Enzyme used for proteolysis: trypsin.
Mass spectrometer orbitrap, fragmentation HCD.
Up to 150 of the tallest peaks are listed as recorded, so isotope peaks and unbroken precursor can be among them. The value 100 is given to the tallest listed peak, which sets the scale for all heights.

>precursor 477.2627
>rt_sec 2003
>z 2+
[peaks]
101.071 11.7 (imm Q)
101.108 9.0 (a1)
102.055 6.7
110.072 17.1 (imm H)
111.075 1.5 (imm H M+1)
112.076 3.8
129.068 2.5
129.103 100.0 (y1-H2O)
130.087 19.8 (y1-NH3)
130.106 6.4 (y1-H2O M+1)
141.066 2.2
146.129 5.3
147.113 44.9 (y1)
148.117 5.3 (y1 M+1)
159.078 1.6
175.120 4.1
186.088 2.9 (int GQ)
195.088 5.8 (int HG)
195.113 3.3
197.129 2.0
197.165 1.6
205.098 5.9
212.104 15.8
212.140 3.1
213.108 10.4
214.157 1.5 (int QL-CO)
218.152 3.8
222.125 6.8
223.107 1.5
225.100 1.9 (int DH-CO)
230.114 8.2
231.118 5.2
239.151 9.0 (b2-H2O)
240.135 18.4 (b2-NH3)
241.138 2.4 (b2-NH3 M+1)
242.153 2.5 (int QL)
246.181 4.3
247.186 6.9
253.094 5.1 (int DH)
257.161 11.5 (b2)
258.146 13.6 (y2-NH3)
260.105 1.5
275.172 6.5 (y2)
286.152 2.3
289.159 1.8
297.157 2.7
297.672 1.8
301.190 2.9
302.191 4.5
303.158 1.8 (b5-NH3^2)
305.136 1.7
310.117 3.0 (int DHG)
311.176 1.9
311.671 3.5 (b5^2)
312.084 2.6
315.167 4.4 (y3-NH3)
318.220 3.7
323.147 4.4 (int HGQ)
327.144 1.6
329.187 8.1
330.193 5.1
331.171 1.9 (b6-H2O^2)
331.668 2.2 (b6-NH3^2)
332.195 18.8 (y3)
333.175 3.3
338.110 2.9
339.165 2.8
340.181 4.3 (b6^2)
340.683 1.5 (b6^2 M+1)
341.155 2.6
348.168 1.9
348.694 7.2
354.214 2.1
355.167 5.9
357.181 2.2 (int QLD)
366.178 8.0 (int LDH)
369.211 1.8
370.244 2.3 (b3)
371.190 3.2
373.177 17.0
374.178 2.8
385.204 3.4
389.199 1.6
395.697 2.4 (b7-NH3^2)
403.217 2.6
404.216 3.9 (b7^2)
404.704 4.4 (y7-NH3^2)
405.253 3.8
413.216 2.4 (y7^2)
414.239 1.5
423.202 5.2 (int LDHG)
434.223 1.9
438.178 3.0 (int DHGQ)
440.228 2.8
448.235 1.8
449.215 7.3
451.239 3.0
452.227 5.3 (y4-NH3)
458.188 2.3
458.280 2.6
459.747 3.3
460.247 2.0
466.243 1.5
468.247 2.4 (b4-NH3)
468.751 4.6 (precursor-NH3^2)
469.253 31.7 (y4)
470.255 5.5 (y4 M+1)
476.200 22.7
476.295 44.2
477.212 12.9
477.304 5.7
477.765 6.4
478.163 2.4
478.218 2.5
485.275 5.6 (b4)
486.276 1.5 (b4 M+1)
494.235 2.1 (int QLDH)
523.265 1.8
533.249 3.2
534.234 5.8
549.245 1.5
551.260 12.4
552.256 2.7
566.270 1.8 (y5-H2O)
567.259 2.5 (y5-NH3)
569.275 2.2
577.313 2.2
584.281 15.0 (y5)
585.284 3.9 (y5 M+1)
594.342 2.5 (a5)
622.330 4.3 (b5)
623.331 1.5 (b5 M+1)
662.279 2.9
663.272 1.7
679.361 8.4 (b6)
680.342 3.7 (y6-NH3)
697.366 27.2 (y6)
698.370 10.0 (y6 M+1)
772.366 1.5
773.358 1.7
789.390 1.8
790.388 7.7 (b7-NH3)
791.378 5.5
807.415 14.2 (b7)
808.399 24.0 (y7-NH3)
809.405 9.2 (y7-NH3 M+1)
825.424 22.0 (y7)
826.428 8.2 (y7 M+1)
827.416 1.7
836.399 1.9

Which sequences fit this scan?
KQLDHGQK
ID confidence: secure, 99%

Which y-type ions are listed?
y1, y2, y3, y4, y5, y6 and y7.